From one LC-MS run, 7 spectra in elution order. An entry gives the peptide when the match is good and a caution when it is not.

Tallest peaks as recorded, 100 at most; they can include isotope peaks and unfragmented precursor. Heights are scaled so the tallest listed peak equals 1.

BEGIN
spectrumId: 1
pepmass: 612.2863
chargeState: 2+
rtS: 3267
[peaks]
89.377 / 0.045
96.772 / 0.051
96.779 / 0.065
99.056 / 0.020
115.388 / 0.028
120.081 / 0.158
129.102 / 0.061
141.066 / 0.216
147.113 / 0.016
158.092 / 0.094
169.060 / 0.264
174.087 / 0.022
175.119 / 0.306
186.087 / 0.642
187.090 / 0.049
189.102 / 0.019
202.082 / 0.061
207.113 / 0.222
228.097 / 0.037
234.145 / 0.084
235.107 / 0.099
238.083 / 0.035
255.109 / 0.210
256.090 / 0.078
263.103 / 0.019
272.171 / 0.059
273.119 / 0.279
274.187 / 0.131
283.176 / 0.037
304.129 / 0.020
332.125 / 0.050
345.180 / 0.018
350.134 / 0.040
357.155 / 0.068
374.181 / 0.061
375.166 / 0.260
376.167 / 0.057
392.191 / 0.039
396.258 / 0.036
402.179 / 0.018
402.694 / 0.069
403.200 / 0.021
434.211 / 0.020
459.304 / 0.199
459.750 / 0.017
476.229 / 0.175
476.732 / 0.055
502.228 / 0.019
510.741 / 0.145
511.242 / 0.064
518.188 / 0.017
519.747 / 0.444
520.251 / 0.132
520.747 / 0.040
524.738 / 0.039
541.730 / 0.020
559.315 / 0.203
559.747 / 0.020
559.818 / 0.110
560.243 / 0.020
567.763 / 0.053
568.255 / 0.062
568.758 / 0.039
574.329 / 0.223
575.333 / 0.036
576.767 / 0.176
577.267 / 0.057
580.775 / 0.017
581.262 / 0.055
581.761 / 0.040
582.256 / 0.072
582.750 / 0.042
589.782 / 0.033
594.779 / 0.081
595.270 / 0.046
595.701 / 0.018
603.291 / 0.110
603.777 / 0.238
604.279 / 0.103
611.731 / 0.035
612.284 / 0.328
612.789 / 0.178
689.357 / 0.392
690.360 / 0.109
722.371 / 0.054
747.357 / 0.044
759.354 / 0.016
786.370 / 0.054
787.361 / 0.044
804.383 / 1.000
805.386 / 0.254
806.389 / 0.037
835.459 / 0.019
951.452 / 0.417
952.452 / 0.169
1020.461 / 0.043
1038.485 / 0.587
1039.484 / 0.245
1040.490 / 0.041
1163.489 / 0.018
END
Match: ANSFDDDK(cam)VR
Assignment confidence: 75%
Peak labels: 175.119 is y1, 274.187 is y2, 459.304 is y3, 574.329 is y4, 689.357 is y5, 345.180 is y5++, 804.383 is y6, 402.694 is y6++, 951.452 is y7, 476.229 is y7++, 1038.485 is y8, 519.747 is y8++, 576.767 is y9++, 186.087 is b2, 273.119 is b3, 786.370 is y6-H2O, 787.361 is y6-NH3, 510.741 is y8-H2O++, 567.763 is y9-H2O++, 568.255 is y9-NH3++, 169.060 is b2-NH3, 255.109 is b3-H2O, 256.090 is b3-NH3, 402.179 is b4-H2O, 518.188 is b5-NH3, 158.092 is a2, 603.777 is prec-NH3++, 612.284 is prec++, 174.087 is NS-CO internal, 202.082 is NS internal, 207.113 is SF-CO internal, 235.107 is SF internal, 263.103 is FD internal, 332.125 is SFD-H2O internal, 350.134 is SFD internal, 120.081 is Imm-F, 187.090 is b2 13C, 476.732 is y7++ 13C, 511.242 is y8-H2O++ 13C, 520.251 is y8++ 13C, 568.758 is y9-NH3++ 13C, 575.333 is y4 13C, 577.267 is y9++ 13C, 604.279 is prec-NH3++ 13C, 612.789 is prec++ 13C, 690.360 is y5 13C, 805.386 is y6 13C, 806.389 is y6 13C2, 952.452 is y7 13C, 1039.484 is y8 13C, 1040.490 is y8 13C2

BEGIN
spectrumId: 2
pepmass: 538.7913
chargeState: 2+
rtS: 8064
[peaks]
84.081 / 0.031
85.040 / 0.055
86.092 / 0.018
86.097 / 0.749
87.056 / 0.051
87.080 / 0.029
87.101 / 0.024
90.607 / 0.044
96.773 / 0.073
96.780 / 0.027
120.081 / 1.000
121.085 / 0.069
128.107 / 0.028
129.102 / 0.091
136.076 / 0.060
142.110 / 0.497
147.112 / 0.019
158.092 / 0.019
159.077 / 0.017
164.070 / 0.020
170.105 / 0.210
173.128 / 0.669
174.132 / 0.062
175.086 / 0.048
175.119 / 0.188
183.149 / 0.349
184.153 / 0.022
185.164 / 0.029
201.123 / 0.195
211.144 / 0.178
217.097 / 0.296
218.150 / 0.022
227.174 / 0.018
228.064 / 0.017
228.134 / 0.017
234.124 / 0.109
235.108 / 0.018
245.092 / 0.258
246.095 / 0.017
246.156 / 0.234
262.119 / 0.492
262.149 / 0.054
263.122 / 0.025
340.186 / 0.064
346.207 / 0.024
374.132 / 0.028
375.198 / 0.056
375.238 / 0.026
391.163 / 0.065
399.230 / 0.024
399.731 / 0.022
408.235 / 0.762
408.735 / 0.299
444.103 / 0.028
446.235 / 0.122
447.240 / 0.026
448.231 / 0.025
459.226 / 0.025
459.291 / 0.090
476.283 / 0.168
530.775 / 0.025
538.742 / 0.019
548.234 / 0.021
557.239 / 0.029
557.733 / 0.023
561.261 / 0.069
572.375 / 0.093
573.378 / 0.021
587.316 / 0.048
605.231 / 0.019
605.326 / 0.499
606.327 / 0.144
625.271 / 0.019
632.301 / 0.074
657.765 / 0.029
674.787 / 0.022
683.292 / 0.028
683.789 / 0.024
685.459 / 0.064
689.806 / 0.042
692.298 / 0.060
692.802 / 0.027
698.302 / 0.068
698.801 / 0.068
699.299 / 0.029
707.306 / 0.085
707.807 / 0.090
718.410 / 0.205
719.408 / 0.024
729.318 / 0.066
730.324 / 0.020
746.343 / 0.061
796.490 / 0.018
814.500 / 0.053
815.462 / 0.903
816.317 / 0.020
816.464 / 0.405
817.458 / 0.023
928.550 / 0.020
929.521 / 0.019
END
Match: FNPIETISR
Assignment confidence: 99%
Mods: none
Precursor mass error: +1.7 ppm
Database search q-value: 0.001
Peptide ends: one end was not made by the enzyme
Peak labels: 175.119 is y1, 262.149 is y2, 375.238 is y3, 476.283 is y4, 605.326 is y5, 718.410 is y6, 815.462 is y7, 408.235 is y7++, 262.119 is b2, 158.092 is y1-NH3, 587.316 is y5-H2O, 399.230 is y7-H2O++, 245.092 is b2-NH3, 234.124 is a2, 173.128 is IS-CO internal, 183.149 is PI-CO internal, 201.123 is IS internal, 211.144 is PI internal, 340.186 is PIE internal, 86.097 is Imm-L/I, 87.056 is Imm-N, 120.081 is Imm-F, 87.101 is Imm-L/I 13C, 121.085 is Imm-F 13C, 174.132 is IS-CO internal 13C, 184.153 is PI-CO internal 13C, 246.095 is b2-NH3 13C, 263.122 is b2 13C, 399.731 is y7-H2O++ 13C, 408.735 is y7++ 13C, 606.327 is y5 13C, 719.408 is y6 13C, 816.464 is y7 13C

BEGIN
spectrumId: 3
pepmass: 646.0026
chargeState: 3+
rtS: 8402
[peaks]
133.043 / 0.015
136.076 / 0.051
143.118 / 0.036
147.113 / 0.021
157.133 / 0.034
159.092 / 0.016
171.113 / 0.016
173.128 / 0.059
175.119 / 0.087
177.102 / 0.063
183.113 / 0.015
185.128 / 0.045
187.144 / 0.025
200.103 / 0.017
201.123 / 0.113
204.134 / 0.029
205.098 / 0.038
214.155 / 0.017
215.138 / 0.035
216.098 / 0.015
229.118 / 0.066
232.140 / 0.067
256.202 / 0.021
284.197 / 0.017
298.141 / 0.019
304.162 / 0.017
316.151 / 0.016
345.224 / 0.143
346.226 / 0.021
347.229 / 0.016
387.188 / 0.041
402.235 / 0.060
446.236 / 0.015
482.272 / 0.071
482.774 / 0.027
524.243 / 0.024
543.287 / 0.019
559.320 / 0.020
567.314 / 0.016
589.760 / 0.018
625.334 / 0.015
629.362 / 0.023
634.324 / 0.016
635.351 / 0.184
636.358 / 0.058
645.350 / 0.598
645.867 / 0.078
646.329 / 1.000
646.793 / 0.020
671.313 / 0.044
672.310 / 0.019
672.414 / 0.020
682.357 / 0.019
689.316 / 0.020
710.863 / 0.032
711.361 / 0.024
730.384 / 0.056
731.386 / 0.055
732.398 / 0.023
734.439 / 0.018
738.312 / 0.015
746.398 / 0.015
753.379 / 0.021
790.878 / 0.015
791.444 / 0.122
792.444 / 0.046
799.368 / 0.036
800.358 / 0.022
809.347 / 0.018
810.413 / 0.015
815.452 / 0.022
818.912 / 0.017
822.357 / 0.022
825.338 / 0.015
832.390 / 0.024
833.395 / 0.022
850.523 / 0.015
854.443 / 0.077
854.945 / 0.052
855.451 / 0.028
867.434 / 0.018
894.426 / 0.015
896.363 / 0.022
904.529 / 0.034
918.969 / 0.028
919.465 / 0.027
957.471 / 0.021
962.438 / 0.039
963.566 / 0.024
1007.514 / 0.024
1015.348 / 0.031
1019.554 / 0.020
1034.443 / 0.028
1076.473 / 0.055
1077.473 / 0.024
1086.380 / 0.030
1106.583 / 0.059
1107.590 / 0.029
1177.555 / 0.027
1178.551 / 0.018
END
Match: not identified

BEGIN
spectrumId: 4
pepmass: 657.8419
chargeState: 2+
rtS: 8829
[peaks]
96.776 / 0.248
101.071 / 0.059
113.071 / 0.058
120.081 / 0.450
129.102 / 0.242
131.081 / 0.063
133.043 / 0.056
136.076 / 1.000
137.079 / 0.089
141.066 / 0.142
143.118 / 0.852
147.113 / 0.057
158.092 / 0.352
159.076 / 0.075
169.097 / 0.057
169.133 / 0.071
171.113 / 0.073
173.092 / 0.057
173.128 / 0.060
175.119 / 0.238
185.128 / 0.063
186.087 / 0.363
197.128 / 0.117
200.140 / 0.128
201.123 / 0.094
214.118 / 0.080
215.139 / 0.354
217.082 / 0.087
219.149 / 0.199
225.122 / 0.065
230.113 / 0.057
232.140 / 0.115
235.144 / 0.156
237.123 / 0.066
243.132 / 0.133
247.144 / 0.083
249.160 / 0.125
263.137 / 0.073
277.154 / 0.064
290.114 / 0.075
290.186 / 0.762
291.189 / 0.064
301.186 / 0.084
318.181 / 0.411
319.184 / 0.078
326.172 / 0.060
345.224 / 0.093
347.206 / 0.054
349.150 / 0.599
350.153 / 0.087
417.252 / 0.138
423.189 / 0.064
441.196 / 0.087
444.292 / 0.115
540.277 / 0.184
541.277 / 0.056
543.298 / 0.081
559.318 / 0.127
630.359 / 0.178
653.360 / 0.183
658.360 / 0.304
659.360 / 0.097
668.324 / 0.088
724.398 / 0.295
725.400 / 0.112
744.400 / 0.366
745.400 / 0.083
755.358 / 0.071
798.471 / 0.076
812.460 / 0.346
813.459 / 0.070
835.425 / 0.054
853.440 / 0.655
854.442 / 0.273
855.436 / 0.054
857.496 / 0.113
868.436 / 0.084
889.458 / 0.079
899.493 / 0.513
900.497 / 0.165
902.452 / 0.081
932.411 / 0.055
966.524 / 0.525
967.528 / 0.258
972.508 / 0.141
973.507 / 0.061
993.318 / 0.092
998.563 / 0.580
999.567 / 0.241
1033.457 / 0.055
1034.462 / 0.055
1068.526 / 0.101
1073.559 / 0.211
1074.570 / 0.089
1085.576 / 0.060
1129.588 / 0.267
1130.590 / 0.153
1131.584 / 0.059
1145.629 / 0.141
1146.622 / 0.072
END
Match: NAYIEALTYTR
Assignment confidence: 90%
Mods: none
Precursor mass error: +5.8 ppm
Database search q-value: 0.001
Peptide ends: one end was not made by the enzyme
Peak labels: 175.119 is y1, 540.277 is y4, 653.360 is y5, 724.398 is y6, 853.440 is y7, 966.524 is y8, 1129.588 is y9, 186.087 is b2, 349.150 is b3, 318.181 is y5-H2O++, 835.425 is y7-H2O, 158.092 is a2, 136.076 is Imm-Y, 137.079 is Imm-Y 13C, 350.153 is b3 13C, 541.277 is y4 13C, 725.400 is y6 13C, 854.442 is y7 13C, 967.528 is y8 13C, 1130.590 is y9 13C, 1131.584 is y9 13C2

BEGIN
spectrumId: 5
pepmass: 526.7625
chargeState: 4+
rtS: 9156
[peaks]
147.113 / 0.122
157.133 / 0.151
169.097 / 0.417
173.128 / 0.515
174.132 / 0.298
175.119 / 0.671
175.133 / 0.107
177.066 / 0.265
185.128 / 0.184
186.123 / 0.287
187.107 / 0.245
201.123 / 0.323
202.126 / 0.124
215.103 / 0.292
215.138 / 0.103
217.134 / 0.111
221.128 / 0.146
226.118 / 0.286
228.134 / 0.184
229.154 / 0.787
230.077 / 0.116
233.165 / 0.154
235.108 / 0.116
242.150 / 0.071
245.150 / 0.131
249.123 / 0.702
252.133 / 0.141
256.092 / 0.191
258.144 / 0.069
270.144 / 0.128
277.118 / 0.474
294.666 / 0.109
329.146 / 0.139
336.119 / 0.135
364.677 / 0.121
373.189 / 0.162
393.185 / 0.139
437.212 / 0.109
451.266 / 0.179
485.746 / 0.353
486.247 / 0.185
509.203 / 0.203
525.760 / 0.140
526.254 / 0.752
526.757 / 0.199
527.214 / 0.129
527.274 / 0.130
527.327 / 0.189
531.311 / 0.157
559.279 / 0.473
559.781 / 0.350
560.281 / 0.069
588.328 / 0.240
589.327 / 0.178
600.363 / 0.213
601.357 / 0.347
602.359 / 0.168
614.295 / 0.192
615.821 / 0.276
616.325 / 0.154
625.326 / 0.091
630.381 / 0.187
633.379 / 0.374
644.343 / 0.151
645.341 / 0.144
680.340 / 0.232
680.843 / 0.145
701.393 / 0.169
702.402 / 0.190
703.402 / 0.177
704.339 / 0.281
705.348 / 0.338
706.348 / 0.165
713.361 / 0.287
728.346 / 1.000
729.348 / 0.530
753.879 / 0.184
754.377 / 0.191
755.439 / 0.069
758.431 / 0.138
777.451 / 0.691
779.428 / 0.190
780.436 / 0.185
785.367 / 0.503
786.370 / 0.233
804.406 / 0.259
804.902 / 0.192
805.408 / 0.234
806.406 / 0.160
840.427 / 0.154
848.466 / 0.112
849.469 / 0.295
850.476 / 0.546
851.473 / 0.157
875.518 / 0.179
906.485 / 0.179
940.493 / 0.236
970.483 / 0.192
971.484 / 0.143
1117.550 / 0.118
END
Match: VDNPATFELFGK(cam)PGHFDR
Assignment confidence: 40%
Lower-ranked matches: VDNPATFELFGKPGH(cam)FDR (35%)
Peak labels under the best match: 175.119 is y1, 437.212 is y3, 728.346 is y6, 364.677 is y6++, 970.483 is y8, 485.746 is y8++, 1117.550 is y9, 559.279 is y9++, 373.189 is y9+++, 615.821 is y10++, 680.340 is y11++, 753.879 is y12++, 804.406 is y13++, 215.103 is b2, 329.146 is b3, 187.107 is a2, 252.133 is PAT-H2O internal, 270.144 is PAT internal, 486.247 is y8++ 13C, 559.781 is y9++ 13C, 560.281 is y9++ 13C2, 616.325 is y10++ 13C, 680.843 is y11++ 13C, 729.348 is y6 13C, 754.377 is y12++ 13C, 804.902 is y13++ 13C, 805.408 is y13++ 13C2, 971.484 is y8 13C

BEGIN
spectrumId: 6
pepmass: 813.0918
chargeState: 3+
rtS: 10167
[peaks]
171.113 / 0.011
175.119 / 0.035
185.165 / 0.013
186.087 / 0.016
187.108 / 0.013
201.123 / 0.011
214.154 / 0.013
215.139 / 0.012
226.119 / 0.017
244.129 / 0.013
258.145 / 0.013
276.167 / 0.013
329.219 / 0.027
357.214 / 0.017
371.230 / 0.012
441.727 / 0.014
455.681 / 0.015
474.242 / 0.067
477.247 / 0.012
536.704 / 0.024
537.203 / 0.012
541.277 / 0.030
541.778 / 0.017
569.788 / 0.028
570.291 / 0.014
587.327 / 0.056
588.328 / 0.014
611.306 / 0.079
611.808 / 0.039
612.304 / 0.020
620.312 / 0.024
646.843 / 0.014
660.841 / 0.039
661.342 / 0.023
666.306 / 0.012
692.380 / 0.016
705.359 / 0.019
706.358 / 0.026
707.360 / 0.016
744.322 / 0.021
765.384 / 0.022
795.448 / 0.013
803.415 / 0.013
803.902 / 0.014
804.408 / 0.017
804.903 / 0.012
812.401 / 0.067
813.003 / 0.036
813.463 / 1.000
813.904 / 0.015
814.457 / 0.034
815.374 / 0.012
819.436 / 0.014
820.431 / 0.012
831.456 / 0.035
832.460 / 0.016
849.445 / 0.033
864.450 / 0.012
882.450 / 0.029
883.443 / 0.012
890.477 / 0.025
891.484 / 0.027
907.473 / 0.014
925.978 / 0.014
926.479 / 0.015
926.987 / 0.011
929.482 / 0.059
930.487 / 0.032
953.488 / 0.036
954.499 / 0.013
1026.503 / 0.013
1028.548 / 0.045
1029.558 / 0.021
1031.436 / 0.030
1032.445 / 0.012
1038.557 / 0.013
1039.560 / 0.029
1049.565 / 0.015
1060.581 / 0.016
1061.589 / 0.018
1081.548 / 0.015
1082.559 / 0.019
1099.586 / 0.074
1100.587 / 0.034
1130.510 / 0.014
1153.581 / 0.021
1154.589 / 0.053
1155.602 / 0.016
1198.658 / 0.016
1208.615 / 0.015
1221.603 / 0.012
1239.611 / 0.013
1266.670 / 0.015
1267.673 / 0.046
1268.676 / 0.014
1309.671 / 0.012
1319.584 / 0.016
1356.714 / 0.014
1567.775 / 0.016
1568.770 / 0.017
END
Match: (cam)-LM(ox)LAHTAAAQGTVAVDNILGQNR
Assignment confidence: 60%
Peak labels: 175.119 is y1, 474.242 is y4, 587.327 is y5, 929.482 is y8, 1028.548 is y9, 1099.586 is y10, 1198.658 is y11, 1356.714 is y13, 849.445 is y17++, 171.113 is b1, 882.450 is b8, 441.727 is b8++, 953.488 is b9, 477.247 is b9++, 1081.548 is b10, 541.277 is b10++, 569.788 is b11++, 1239.611 is b12, 620.312 is b12++, 705.359 is b14++, 925.978 is b18++, 1082.559 is y10-NH3, 864.450 is b8-H2O, 1221.603 is b12-H2O, 611.306 is b12-H2O++, 660.841 is b13-H2O++, 803.415 is b16-H2O++, 803.902 is b16-NH3++, 186.087 is QG internal, 201.123 is TV internal, 226.119 is TAA-H2O internal, 244.129 is TAA internal, 258.145 is GTV internal, 371.230 is TVAV internal, 541.778 is b10++ 13C, 570.291 is b11++ 13C, 588.328 is y5 13C, 611.808 is b12-H2O++ 13C, 612.304 is b12-H2O++ 13C2, 661.342 is b13-H2O++ 13C, 804.408 is b16-NH3++ 13C, 804.903 is b16-NH3++ 13C2, 926.479 is b18++ 13C, 926.987 is b18++ 13C2, 930.487 is y8 13C, 954.499 is b9 13C, 1029.558 is y9 13C, 1100.587 is y10 13C

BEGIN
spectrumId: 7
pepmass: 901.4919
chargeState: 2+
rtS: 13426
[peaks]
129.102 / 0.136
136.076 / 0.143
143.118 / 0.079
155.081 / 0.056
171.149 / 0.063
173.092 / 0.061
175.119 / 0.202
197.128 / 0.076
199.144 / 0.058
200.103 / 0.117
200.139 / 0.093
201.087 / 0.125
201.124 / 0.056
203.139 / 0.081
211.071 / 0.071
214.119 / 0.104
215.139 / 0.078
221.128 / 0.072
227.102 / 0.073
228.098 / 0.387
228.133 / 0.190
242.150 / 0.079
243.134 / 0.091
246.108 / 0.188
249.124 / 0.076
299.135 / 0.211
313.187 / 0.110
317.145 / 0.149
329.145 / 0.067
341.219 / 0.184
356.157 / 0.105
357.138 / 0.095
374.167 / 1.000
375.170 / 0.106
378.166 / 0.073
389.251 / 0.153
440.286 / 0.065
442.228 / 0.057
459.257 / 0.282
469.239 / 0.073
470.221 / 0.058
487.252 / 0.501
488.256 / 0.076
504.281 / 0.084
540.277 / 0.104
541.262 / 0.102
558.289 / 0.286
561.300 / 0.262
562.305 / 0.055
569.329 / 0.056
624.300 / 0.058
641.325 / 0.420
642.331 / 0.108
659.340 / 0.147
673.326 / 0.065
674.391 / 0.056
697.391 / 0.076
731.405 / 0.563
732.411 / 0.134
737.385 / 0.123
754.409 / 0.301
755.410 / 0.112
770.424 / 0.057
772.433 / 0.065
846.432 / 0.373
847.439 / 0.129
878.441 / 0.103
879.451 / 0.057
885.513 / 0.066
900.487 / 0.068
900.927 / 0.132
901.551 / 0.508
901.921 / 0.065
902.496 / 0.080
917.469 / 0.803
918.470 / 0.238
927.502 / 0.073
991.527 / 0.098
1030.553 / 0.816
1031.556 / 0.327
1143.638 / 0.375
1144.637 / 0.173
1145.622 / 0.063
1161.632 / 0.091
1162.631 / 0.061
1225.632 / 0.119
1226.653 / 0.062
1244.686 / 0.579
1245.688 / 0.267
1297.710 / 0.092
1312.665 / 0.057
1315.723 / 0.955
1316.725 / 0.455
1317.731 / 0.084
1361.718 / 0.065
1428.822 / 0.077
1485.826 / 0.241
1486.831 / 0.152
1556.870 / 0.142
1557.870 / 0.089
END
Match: none found

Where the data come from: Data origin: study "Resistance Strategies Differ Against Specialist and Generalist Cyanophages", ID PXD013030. Conditions of this sample: organism: Synechococcus; treatment: cyanophage infection. The enzyme used for digestion was trypsin. Mass spectrometer: Q Exactive. Fragmentation method: HCD.